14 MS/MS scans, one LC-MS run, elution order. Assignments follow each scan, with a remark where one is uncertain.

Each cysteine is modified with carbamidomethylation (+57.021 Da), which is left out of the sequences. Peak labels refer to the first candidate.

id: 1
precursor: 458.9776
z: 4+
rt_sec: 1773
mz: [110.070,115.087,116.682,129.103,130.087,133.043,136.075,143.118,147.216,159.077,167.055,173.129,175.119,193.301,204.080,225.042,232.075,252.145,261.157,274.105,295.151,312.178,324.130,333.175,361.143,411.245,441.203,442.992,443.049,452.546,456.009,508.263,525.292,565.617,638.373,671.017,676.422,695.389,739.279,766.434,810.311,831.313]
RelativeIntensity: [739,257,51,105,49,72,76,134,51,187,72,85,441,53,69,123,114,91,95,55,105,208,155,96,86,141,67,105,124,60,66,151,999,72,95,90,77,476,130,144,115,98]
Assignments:
110.070	Imm-H
133.043	Imm-C(cam)
159.077	int(SA)
175.119	y1
204.080	a2
232.075	b2
295.151	y2-NH3
312.178	y2
324.130	int(GEH)
361.143	b7-H2O 2+
411.245	y3
508.263	y4-NH3
525.292	y4
638.373	y5
695.389	y6
739.279	b7
766.434	y7
810.311	b8
Call: ACGEHPSAVASAGINVHR
ID confidence: secure
Runners-up: none
Intensity explained: 67% | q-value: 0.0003 | Protein match: ABC transporter permease (HMPREF9195_00121, A0AA87NP00)

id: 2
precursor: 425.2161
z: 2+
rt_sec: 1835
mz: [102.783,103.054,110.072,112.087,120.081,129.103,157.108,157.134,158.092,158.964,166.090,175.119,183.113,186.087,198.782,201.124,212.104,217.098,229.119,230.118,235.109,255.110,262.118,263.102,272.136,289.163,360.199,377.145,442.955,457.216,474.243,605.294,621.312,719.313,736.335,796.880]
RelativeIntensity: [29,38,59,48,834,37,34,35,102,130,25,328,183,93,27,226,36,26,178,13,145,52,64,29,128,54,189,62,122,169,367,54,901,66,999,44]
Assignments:
112.087	Imm-R-NH3
120.081	Imm-F
157.108	y1-H2O
158.092	y1-NH3
175.119	y1
186.087	int(NA)
201.124	a2
229.119	b2
235.109	int(DF-CO)
262.118	int(FN)
263.102	int(DF)
272.136	y2-NH3
289.163	y2
360.199	y3
377.145	int(DFN)
457.216	y4-NH3
474.243	y4
621.312	y5
719.313	y6-NH3
736.335	y6
Call: IDFNANR
ID confidence: secure
Runners-up: none
Intensity explained: 85% | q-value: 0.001 | Protein match: Xanthine/uracil/vitamin C permease (HMPREF9195_01870, A0AA87NPQ9)

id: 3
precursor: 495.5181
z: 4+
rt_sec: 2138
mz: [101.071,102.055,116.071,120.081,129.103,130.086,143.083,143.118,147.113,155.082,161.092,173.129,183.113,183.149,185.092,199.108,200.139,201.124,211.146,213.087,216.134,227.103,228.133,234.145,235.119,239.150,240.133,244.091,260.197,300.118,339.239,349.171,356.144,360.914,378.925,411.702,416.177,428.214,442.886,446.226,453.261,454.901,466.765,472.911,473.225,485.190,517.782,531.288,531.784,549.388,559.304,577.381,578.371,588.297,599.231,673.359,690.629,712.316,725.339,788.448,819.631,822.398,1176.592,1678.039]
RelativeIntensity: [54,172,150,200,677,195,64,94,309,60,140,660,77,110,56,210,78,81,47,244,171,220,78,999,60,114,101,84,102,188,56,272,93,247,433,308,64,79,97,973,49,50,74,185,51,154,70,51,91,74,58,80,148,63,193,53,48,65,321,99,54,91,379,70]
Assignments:
101.071	a1
102.055	Imm-E
120.081	b2-H2O 2+
129.103	y1-H2O
130.086	y1-NH3
147.113	y1
183.149	int(PI-CO)
185.092	int(PD-CO)
199.108	int(PE-CO)
200.139	int(NL-CO)
211.146	int(PI)
213.087	int(PD)
216.134	y2-H2O
227.103	int(PE)
228.133	int(NL)
234.145	y2
239.150	b2-H2O
240.133	b2-NH3
244.091	int(EN)
300.118	int(PDS)
339.239	int(KPI)
349.171	y3
356.144	int(PEE)
428.214	y4-H2O
446.226	y4
466.765	b8-H2O 2+
485.190	int(PEEE)
531.288	b9-H2O 2+
531.784	b9-NH3 2+
559.304	y5
577.381	b5-H2O
578.371	b5-NH3
588.297	b10-H2O 2+
599.231	int(PEEEN)
673.359	y6
712.316	int(PEEENL)
1176.592	b10-NH3
Call: QKKPIPEEENLNLPDSK
ID confidence: probable
Runners-up: none
Intensity explained: 65% | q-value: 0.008 | Protein match: Flagellar filament outer layer protein FlaA (HMPREF9195_00015, A0AA87NS52)

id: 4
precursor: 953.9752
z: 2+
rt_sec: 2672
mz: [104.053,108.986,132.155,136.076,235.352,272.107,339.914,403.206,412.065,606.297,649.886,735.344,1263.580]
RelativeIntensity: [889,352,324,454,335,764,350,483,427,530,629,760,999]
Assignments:
104.053	Imm-M
272.107	b3-H2O
403.206	b4
606.297	y5
735.344	y6
1263.580	y11
Call: ASMILQAEAEKESAICR
ID confidence: probable
Runners-up: none
Intensity explained: 61% | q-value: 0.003 | Protein match: Protein QmcA (HMPREF9195_01783, A0AA87TEC0)

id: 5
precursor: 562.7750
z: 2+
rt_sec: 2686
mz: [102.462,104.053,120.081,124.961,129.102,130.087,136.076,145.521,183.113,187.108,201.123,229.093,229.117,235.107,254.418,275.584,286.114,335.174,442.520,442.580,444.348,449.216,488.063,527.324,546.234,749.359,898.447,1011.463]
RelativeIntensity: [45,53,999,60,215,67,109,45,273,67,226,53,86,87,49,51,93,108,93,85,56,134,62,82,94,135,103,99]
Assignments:
104.053	Imm-M
120.081	Imm-F
129.102	y1-H2O
130.087	y1-NH3
187.108	int(SV)
201.123	a2
229.093	int(NN)
229.117	b2
235.107	int(FS)
286.114	int(NNG)
335.174	y3
449.216	y4
546.234	y5-NH3
749.359	y7
1011.463	y9
Call: LDFSVNNGMK
ID confidence: secure
Runners-up: none
Intensity explained: 69% | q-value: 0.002 | Protein match: Lipoprotein (HMPREF9195_00358, A0AA87NT64)

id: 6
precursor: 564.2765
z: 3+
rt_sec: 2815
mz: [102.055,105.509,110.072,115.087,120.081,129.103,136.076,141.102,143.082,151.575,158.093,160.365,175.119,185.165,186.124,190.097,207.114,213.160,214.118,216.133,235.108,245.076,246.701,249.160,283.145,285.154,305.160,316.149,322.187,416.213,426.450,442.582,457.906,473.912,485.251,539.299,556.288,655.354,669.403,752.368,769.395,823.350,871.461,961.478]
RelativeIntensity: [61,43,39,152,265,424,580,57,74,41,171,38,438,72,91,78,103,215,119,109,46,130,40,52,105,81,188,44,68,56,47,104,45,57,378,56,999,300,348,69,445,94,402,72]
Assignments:
102.055	Imm-E
120.081	Imm-F
136.076	Imm-Y
158.093	y1-NH3
175.119	y1
186.124	int(VN-CO)
207.114	int(AY-CO)
214.118	int(VN)
216.133	b2
235.108	int(AY)
245.076	int(DE)
285.154	int(NVA)
305.160	y2-NH3
322.187	y2
416.213	b4
485.251	y3
556.288	y4
655.354	y5
752.368	y6-NH3
769.395	y6
823.350	b7
Call: SKEAYDEVNVAYFR
ID confidence: secure
Runners-up: none
Intensity explained: 65% | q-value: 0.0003 | Protein match: FTR1 family protein (HMPREF9195_02241, A0AA87NKS6)

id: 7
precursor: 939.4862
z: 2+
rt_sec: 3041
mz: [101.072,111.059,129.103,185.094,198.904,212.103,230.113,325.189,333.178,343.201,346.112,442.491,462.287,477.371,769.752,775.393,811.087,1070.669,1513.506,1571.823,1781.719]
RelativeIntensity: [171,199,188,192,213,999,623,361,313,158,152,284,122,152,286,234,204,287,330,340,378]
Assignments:
101.072	a1
129.103	y1-H2O
212.103	b2-H2O
230.113	b2
325.189	b3-H2O
333.178	y3
343.201	b3
775.393	y8
Call: QTIVSEVAFQGNTAVGEK
ID confidence: uncertain
Runners-up: none

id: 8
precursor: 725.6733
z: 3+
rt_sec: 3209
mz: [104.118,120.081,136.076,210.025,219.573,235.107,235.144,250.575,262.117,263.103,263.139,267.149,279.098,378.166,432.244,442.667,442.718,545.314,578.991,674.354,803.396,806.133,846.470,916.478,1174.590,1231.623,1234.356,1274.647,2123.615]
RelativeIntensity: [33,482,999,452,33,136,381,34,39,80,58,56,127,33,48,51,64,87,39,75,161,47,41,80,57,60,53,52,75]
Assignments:
120.081	Imm-F
136.076	Imm-Y
235.107	int(DF-CO)
235.144	a2
262.117	int(FN)
263.103	int(DF)
263.139	b2
279.098	int(YD)
378.166	b3
545.314	y4
674.354	y5
803.396	y6
916.478	y7
1274.647	y10
Call: VYDFFNDTEQLEENRQK
ID confidence: probable
Runners-up: none
Intensity explained: 71% | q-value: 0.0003 | Protein match: Lipoprotein (HMPREF9195_00358, A0AA87NT64)

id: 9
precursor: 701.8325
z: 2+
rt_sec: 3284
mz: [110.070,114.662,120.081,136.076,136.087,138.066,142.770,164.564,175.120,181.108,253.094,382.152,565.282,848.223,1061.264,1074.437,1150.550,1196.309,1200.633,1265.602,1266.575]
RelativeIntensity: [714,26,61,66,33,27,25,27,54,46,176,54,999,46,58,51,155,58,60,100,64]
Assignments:
110.070	Imm-H
120.081	Imm-F
136.076	Imm-Y
175.120	y1
253.094	b2
382.152	b3-H2O
1150.550	y9
1265.602	y10
Call: HDFGIQYFYGR
ID confidence: probable
Runners-up: none
Intensity explained: 48% | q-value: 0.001 | Protein match: DUF5723 domain-containing protein (HMPREF9195_00197, A0AA87TFG8)

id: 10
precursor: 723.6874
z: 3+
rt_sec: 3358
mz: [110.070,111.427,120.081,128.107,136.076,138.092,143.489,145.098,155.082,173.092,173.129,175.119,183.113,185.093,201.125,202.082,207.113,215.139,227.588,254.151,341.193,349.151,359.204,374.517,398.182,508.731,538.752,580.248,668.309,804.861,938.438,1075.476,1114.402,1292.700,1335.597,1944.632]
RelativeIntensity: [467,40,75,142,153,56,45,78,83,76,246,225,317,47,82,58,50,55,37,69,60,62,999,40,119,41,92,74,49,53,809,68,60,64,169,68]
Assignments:
110.070	Imm-H
120.081	Imm-F
136.076	Imm-Y
145.098	int(TA-CO)
155.082	int(PG)
173.092	int(TA)
173.129	a2
175.119	y1
183.113	b2-H2O
185.093	int(PS)
201.125	b2
202.082	int(NS)
215.139	int(IT)
254.151	b3-H2O
341.193	y3-H2O
349.151	int(NSF)
359.204	y3
398.182	int(PYH)
668.309	y11 2+
938.438	y8
1335.597	y11
Call: VTANSFITPYHPGFYDPSR
ID confidence: probable
Runners-up: none
Intensity explained: 82% | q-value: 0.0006 | Protein match: Solute-binding protein family 5 domain-containing protein (HMPREF9195_01701, A0AA87NNS8)

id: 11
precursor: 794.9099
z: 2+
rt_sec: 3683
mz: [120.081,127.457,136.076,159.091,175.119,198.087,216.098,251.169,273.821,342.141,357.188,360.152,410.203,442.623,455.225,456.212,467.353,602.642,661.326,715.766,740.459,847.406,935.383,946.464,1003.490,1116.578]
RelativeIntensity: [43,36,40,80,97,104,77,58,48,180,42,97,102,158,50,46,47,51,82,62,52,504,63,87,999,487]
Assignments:
159.091	Imm-W
175.119	y1
198.087	int(NT-H2O)
216.098	int(NT)
342.141	b4-H2O
357.188	y3-NH3
360.152	b4
455.225	b5-H2O
456.212	b5-NH3
661.326	y6
847.406	y7
946.464	y8
1003.490	y9
1116.578	y10
Call: GSNTLLGVWASEAQR
ID confidence: secure
Runners-up: none
Intensity explained: 79% | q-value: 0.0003 | Protein match: 5'-Nucleotidase C-terminal domain-containing protein (HMPREF9195_01411, A0AA87NRB0)

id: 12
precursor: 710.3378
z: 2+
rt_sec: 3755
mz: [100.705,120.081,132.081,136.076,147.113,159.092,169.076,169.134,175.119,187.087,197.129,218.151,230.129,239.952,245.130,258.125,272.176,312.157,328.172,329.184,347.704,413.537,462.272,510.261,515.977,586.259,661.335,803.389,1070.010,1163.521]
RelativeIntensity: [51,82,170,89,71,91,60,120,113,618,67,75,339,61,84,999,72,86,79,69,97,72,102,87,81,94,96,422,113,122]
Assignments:
147.113	y1
159.092	Imm-W
169.134	int(PV-CO)
197.129	int(PV)
218.151	y2
230.129	a2
245.130	int(LM)
258.125	b2
312.157	int(DPV)
328.172	int(PVM)
329.184	y3-H2O
803.389	y7
Call: AWLMDPVMEEAK
ID confidence: probable
Runners-up: none
Intensity explained: 53% | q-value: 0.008 | Protein match: Alpha-2-macroglobulin domain-containing protein (HMPREF9195_01660, A0AA87NR55)

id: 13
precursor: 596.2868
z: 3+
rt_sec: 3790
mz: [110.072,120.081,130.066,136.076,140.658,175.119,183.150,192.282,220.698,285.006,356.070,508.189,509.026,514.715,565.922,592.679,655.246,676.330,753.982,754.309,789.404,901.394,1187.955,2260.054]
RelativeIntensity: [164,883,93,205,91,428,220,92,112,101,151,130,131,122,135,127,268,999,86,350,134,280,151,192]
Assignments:
110.072	Imm-H
120.081	Imm-F
175.119	y1
508.189	b4-H2O
655.246	b5
676.330	y6
754.309	b6
789.404	y7
901.394	b7
Call: DWSHEVFPIGEDSLR
ID confidence: probable
Runners-up: none
Intensity explained: 64% | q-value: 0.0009 | Protein match: pyridoxal kinase (HMPREF9195_00543, A0AA87THB8)

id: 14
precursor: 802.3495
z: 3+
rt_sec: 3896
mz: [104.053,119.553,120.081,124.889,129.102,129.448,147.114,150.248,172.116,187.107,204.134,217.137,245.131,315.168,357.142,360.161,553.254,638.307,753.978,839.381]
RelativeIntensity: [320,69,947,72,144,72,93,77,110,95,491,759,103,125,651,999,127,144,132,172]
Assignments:
104.053	Imm-M
120.081	Imm-F
129.102	y1-H2O
147.114	y1
187.107	y2-NH3
204.134	y2
217.137	a2
245.131	b2
315.168	y3-H2O
357.142	int(PSGD)
360.161	b3
638.307	y6
839.381	y8
Call: MLDVPSGDITDDFCNSSFAEGK
ID confidence: probable
Runners-up: none
Intensity explained: 88% | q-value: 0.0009 | Protein match: Maltodextrin-binding protein (HMPREF9195_02129, A0AA87NKD9)

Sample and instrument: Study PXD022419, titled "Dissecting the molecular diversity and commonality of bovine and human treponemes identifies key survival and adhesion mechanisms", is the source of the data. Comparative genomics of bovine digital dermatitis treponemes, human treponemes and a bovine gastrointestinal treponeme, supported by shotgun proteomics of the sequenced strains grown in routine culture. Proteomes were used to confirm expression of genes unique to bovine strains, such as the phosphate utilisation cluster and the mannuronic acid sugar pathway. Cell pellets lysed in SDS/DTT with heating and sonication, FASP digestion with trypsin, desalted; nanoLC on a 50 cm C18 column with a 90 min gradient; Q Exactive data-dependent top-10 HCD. Digestion was done with trypsin. Spectrometer: Q Exactive.